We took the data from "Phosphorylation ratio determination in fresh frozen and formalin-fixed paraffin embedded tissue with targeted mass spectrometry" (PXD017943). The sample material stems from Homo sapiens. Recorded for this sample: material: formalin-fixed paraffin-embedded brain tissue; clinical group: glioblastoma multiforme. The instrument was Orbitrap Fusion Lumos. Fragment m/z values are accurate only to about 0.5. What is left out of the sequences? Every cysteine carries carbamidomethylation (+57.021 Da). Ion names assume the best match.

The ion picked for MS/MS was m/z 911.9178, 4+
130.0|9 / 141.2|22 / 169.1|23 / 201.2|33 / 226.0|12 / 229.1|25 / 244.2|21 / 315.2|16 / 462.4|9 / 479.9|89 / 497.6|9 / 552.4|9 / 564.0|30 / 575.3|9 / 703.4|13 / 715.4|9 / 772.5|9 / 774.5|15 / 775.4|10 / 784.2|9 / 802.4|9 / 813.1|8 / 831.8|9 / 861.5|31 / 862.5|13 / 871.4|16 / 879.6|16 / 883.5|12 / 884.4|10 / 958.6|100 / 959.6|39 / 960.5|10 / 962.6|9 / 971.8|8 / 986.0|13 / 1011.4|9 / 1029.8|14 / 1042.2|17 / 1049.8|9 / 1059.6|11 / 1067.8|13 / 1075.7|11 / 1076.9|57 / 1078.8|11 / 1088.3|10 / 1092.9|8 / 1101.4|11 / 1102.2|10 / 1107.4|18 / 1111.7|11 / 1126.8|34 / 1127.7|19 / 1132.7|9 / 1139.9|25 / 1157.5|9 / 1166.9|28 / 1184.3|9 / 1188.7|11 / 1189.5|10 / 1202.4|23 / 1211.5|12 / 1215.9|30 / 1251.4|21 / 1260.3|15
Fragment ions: {"244.2": "y2", "315.2": "y3", "462.4": "y4", "575.3": "y5", "703.4": "y6", "774.5": "y7", "861.5": "y8", "958.6": "y9", "479.9": "y9^2", "1126.8": "y11", "564.0": "y11^2", "1078.8": "y21^2", "229.1": "b2", "1059.6": "b9", "802.4": "b15^2", "1042.2": "b19^2", "1260.3": "b23^2", "201.2": "a2", "1215.9": "b22-H2O^2 or b22-NH3^2", "862.5": "y8 M+1", "959.6": "y9 M+1", "1127.7": "y11 M+1"}
Leading candidate: VEDATEREEEGDEGGQTHLS[Phospho]PTAPAPSAQLFAPK (confidence 85%); or VEDATEREEEGDEGGQTHLSPT[Phospho]APAPSAQLFAPK (confidence 10%); or VEDATEREEEGDEGGQT[Phospho]HLSPTAPAPSAQLFAPK (confidence 5%)
PTMs: phosphorylation on S20
Precursor mass error: +2.9 ppm
Cleavages seen: 14 of 33
Measured neutral mass: 3643.642 Da